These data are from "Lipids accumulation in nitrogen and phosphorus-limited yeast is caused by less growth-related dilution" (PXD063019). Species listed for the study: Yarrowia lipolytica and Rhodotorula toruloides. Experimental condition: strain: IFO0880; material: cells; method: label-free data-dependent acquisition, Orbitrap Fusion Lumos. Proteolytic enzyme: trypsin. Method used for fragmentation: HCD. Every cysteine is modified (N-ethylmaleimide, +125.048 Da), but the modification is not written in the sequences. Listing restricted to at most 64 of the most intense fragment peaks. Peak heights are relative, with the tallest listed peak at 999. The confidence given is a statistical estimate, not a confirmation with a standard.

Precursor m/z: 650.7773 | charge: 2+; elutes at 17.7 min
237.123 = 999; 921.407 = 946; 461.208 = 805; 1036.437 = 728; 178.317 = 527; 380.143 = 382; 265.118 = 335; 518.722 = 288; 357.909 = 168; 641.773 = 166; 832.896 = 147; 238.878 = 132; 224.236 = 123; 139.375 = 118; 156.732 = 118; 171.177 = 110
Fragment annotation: a2 237.123, b2 265.118, b3 380.143, y8^2+ 461.208, y9^2+ 518.722, parent-H2O^2+ 641.773, y8 921.407, y9 1036.437
Peptide: TYDPSESM(+15.99)AQR
Probability correct: 60%